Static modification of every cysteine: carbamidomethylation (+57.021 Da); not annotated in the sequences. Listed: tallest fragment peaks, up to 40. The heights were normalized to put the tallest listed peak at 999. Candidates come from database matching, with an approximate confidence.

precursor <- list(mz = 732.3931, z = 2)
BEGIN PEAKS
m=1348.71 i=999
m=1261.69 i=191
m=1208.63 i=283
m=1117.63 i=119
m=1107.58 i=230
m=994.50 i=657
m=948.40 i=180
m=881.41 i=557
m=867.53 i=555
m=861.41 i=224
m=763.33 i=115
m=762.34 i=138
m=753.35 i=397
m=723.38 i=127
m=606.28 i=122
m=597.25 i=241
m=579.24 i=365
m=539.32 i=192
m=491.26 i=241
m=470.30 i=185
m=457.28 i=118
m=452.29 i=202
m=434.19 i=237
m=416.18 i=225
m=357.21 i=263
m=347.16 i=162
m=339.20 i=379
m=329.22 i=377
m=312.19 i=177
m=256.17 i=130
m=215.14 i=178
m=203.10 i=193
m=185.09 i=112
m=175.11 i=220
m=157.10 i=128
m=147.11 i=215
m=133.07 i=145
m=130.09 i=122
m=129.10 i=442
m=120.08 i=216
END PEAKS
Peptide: AAITLLQFDGTGTR
How sure: probable
Could also be: none close
Mods: none | Molecular formula: C64H106N18O21 | Monoisotopic mass: 1462.7780 Da | Matched intensity: 41% | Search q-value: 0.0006 | Organism: Saccharomyces cerevisiae | Precursor neutral mass: 1462.772 Da
Marked peaks:
y5: 491.26
y6: 606.28
y7: 753.35
y8: 881.41
y9: 994.50
y10: 1107.58
y11: 1208.63
b3: 256.17
b4: 357.21
b5: 470.30
b4-H2O: 339.20
b5-H2O: 452.29
a4: 329.22
imm(F): 120.08

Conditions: The specimen is from Saccharomyces cerevisiae. Sample conditions: treatment: anti-FLAG pull-down (bait Xrn1-FLAG); extract: SDS-PAGE in-gel tryptic digest. Digestion: trypsin. For these measurements the instrument was Q Exactive and fragmentation was done by HCD.